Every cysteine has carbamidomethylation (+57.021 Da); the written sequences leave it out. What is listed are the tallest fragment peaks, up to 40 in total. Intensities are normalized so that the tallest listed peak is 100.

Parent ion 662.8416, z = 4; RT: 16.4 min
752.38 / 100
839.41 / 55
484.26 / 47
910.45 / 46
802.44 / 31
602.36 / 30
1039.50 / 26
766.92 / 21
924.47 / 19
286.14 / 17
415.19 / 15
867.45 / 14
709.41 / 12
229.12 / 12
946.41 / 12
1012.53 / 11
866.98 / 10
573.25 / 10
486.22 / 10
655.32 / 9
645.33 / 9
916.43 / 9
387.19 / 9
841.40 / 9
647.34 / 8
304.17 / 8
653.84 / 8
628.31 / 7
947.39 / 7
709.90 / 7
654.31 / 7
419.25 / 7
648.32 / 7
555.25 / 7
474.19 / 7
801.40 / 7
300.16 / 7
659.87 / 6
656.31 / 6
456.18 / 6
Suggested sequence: KSQGAGSGQDEADVDPQRPPRPEVK
Conf.: 90%
Could also be: none in contention
Modified residues: none | Elemental formula: C109H178N36O41 | Monoisotopic mass: 2647.2950 Da | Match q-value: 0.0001 | Protein's organism: Homo sapiens | Observed mass: 2647.337 Da | Order not shown by the fragments: K1-Q9, P16-K25
Peak labels:
286.14	int(ADV)
415.19	int(EADV)
602.36	y10^2
655.32	b8-18
656.31	b8-17
659.87	y11^2
709.41	y12^2
766.92	y13^2
801.40	b9
802.44	y14^2
916.43	b10

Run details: The sample derives from Homo sapiens. Sample conditions: strain: HK-2; material: cells. Cleavage enzyme: trypsin. Tandem mass spectra were obtained on Q Exactive by means of HCD fragmentation.